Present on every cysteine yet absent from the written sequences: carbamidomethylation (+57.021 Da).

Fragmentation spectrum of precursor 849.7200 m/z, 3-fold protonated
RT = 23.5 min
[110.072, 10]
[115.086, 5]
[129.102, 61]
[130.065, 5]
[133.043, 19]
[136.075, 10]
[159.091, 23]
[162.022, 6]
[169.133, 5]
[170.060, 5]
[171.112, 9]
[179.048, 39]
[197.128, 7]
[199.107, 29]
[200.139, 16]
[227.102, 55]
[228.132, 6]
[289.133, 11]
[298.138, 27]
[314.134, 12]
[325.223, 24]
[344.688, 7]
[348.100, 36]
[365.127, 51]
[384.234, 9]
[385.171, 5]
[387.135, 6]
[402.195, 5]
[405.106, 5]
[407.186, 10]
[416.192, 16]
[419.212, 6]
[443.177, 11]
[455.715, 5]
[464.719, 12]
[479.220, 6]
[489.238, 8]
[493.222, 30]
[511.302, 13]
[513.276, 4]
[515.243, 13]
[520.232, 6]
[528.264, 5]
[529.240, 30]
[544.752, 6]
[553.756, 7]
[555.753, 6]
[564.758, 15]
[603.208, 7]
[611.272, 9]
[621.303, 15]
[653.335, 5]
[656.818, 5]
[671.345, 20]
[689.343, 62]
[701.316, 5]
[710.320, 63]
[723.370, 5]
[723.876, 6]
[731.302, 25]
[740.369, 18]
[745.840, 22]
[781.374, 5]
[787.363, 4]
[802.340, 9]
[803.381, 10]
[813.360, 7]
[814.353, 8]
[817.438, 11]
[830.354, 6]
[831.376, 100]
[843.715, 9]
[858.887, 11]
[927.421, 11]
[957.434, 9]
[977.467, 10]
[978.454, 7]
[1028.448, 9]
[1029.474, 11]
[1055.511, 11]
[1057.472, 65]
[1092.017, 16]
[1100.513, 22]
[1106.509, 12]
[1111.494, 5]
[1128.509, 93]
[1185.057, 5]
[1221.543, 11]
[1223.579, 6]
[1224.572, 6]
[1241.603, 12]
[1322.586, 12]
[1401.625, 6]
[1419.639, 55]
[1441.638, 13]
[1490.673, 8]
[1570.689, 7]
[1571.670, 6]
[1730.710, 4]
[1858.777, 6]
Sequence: NLREGTCPEAPTDECKPVKWC (99%)
PTMs: only the fixed ones
Mass error: +1.2 ppm
Explained intensity: 79%
Order not fixed by the main ion series: N1-L2, G5-T6, P17-V18
Assigned peaks: 179.05 y1 +C; 365.13 y2 +W; 493.22 y3 +K; 689.34 y5 +PV; 817.44 y6 +K; 977.47 y7 +C; 489.24 y7^2+; 1106.51 y8 +E; 553.76 y8^2+; 1221.54 y9 +D; 611.27 y9^2+; 1322.59 y10 +T; 1419.64 y11 +P; 710.32 y11^2+; 1490.67 y12 +A; 745.84 y12^2+; 858.89 y14^2+ +PE; 228.13 b2 +NL; 384.23 b3 +R; 513.28 b4 +E; 671.35 b6 +GT; 831.38 b7 +C; 416.19 b7^2+; 464.72 b8^2+ +P; 1057.47 b9 +E; 529.24 b9^2+; 1128.51 b10 +A; 564.76 b10^2+; 1441.64 b13 +PTD; 1570.69 b14 +E; 1730.71 b15 +C; 1092.02 b19^2+; 1185.06 b20^2+ +W; 544.75 y8-H2O^2+; 1401.63 y11-H2O; 701.32 y11-H2O^2+; 653.34 b6-H2O; 813.36 b7-H2O; 814.35 b7-NH3; 407.19 b7-H2O^2+; 455.72 b8-H2O^2+; 520.23 b9-H2O^2+; 555.75 b10-H2O^2+; 200.14 a2; 803.38 a7; 1029.47 a9; 1100.51 a10; 843.72 p-H2O^3+; 169.13 internal PV-CO; 171.11 internal PT-CO; 197.13 internal PV; 199.11 internal PT; 227.10 internal PE; 289.13 internal CK; 298.14 internal PEA; 314.13 internal PTD; 325.22 internal KPV; 385.17 internal APTD; 387.14 internal CPE; 405.11 internal DEC; 443.18 internal PTDE; 511.30 internal PVKW; 603.21 internal PTDEC; 731.30 internal PTDECK; 133.04 immonium C(cam); 159.09 immonium W

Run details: The sample was taken from Homo sapiens. Recorded for this sample: material: urine; clinical group: healthy; extract: protein fraction (ultrafiltration retentate, digested); fraction: fraction 7-9; method: LC-MS/MS, Q Exactive. Acquired with HCD fragmentation.